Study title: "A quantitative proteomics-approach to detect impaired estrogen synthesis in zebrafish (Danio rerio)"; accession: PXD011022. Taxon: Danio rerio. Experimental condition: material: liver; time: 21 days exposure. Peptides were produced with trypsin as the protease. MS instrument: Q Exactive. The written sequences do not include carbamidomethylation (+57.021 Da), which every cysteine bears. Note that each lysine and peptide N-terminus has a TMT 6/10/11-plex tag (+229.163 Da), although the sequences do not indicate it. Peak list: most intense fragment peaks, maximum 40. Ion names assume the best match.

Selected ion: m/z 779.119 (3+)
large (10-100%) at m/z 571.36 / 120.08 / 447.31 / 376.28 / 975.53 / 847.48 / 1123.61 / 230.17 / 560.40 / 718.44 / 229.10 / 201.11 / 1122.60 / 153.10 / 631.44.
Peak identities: 120.08 is imm. F, 201.11 is internal PM-CO, 229.10 is internal PM, 230.17 is whole tag, 376.28 is y1, 447.31 is y2, 560.40 is y3, 571.36 is b3, 631.44 is y4, 718.44 is b4, 847.48 is b5, 975.53 is b6, 1122.60 is b7
Rank 1: LLDFEQFLPMLQAIAK [99%]
Modified residues: only the fixed ones
Share of listed intensity explained: 91%
Bonds covered: 9 of 15
Measured neutral mass: 2334.335 Da
Stretches of unproven order: L1-D3, L8-Q12